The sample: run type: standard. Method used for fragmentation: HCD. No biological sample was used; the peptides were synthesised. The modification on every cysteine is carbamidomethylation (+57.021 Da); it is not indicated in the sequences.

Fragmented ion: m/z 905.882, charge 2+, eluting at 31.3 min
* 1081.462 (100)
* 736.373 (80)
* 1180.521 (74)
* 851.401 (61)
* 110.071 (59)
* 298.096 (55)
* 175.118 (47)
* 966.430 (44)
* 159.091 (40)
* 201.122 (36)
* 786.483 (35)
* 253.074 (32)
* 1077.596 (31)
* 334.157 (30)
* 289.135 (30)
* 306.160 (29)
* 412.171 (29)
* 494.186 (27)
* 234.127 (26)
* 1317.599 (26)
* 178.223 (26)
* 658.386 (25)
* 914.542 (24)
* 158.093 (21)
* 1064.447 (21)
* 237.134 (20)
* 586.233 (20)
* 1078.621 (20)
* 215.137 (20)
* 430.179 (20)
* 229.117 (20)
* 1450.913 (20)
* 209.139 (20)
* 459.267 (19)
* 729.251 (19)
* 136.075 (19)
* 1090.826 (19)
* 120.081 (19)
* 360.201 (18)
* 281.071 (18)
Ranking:
#1 WFCHVDDDNYVNAR	near certain
Mods: only the fixed ones | Molecular formula: C79H107N23O25S | Calculated mass: 1809.7529 Da | Share of listed intensity explained: 62%
What each peak is:
* 175.12 = y1
* 360.20 = y3
* 459.27 = y4
* 736.37 = y6
* 851.40 = y7
* 966.43 = y8
* 1081.46 = y9
* 1180.52 = y10
* 1317.60 = y11
* 334.16 = b2
* 494.19 = b3
* 158.09 = y1-NH3
* 306.16 = a2
* 209.14 = internal-HV-CO
* 237.13 = internal-HV
* 298.10 = internal-CH
* 110.07 = imm(H)
* 120.08 = imm(F)
* 136.08 = imm(Y)
* 159.09 = imm(W)